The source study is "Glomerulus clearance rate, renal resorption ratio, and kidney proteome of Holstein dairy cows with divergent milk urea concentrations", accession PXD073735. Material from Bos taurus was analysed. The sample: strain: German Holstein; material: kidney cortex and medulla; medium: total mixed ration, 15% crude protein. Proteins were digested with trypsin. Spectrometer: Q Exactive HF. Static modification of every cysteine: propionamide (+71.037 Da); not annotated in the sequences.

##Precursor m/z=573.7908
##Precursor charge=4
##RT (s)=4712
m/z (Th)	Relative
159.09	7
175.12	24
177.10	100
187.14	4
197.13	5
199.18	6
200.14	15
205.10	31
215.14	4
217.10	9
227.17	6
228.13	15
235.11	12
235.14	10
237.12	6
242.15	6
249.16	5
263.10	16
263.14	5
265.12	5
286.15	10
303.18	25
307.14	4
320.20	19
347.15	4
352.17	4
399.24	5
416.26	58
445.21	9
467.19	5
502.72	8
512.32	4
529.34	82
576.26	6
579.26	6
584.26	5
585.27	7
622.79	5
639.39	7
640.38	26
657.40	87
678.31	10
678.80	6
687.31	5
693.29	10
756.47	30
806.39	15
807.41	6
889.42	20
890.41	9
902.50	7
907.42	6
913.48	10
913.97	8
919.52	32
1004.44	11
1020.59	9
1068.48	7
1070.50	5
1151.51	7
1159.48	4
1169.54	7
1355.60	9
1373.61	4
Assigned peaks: y1 = 175.12 | y2 = 303.18 | y3 = 416.26 | y4 = 529.34 | y5 = 657.40 | y6 = 756.47 | y15²⁺ = 913.48 | b2 = 205.10 | b3 = 352.17 | b4 = 467.19 | b10 = 1159.48 | b12 = 1373.61 | b12²⁺ = 687.31 | y2-NH3 = 286.15 | y3-NH3 = 399.24 | y4-NH3 = 512.32 | y5-NH3 = 640.38 | b12-H2O = 1355.60 | b12-H2O²⁺ = 678.31 | b12-NH3²⁺ = 678.80 | a2 = 177.10 | internal-LT-CO = 187.14 | internal-LT-H2O = 197.13 | internal-LL-CO = 199.18 | internal-NL-CO = 200.14 | internal-LT = 215.14 | internal-LL = 227.17 | internal-NL = 228.13 | internal-FD-CO = 235.11 | internal-YV-CO = 235.14 | internal-TY-CO = 237.12 | internal-QL = 242.15 | internal-FD = 263.10 | internal-YV = 263.14 | internal-TY = 265.12 | internal-PNTHEN = 693.29
Putative peptide: GFFDPNTHENLTYVQLLQR
Estimated confidence: very strong, 99%
Modifications: none; Formula: C104H154N28O31; Theoretical neutral mass: 2291.1335 Da; Precursor mass error: +0.3 ppm; Bond coverage: 11 of 18; From protein: Epiplakin 1 (EPPK1, A0A3Q1LMV9); Organism: Bos taurus; Observed mass: 2291.134 Da; Stretches of unproven order: G1-F2, P5-N10, L11-T12